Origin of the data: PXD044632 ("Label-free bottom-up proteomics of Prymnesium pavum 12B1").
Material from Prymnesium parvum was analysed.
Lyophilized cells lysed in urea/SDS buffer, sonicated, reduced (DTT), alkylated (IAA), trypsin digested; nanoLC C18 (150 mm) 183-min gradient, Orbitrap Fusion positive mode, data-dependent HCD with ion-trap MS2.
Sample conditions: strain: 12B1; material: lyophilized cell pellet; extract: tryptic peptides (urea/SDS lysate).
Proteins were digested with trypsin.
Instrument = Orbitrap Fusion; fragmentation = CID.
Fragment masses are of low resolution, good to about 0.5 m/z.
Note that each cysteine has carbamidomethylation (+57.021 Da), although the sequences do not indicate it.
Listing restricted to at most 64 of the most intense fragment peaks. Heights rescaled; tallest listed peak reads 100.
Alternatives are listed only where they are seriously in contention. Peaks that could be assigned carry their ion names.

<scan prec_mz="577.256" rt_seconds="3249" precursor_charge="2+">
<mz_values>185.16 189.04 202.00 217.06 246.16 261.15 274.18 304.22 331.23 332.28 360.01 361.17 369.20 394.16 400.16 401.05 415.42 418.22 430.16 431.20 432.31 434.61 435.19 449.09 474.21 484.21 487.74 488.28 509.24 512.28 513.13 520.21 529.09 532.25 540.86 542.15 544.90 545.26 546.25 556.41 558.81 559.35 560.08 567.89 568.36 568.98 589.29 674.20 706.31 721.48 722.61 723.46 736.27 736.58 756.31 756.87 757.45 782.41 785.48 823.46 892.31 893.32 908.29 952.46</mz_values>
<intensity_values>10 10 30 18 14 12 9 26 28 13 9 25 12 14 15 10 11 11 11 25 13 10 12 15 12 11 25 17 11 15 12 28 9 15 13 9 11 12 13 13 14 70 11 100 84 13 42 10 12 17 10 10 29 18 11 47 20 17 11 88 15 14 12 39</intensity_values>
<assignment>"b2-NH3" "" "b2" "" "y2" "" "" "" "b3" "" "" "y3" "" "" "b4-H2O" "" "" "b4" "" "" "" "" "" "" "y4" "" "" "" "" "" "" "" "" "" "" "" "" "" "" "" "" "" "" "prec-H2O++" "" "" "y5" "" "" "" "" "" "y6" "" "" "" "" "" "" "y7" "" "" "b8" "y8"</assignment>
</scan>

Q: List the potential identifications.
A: NSESFDLDAR
Chance of being right: 99%
Other candidates: n/a

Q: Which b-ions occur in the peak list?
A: b2, b3, b4 and b8.